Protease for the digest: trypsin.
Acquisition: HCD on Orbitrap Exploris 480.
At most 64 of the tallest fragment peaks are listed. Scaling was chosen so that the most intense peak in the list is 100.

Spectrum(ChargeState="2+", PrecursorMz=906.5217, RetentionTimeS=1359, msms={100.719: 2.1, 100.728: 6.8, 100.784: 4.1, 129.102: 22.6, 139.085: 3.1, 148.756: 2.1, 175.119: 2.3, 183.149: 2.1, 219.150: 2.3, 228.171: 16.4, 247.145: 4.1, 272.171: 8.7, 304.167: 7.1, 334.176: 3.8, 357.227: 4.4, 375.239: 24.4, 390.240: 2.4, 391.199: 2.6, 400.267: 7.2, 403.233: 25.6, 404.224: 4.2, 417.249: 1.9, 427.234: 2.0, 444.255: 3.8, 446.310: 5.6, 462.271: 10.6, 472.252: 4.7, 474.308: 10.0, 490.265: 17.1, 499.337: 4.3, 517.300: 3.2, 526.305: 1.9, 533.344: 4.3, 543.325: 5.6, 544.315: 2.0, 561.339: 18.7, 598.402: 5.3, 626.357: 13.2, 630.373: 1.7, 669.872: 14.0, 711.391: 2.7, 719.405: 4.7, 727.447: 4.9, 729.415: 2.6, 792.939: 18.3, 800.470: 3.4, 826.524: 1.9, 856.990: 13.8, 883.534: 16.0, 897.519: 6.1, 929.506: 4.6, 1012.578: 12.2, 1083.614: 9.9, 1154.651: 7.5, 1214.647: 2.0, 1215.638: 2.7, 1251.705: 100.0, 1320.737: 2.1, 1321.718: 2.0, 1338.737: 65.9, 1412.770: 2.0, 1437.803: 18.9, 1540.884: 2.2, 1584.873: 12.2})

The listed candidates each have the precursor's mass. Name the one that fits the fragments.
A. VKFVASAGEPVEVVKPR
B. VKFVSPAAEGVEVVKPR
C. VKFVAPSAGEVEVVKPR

Choose B, VKFVSPAAEGVEVVKPR. Matched fragment ions of the b and y series: 20 for A, 28 for B and 23 for C.

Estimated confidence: 0.99
Annotated peaks: y1 (175.119), FV-CO internal (219.150), b2 (228.171), FV internal (247.145), y2 (272.171), FVS internal (334.176), b3-H2O (357.227), b3 (375.239), y3 (400.267), a4 (446.310), KFVS internal (462.271), b4 (474.308), y4 (499.337), a5 (533.344), b5-H2O (543.325), b5-NH3 (544.315), b5 (561.339), y5 (598.402), y12++ (626.357), y13++ (669.872), y14++ (719.405), y6 (727.447), y15++ (792.939), b8 (800.470), y16++ (856.990), y8 (883.534), p-H2O++ (897.519), b9 (929.506), y9 (1012.578), y10 (1083.614), y11 (1154.651), b12 (1214.647), y12 (1251.705), y13-H2O (1320.737), y13-NH3 (1321.718), y13 (1338.737), b14 (1412.770), y14 (1437.803), b15 (1540.884), y15 (1584.873)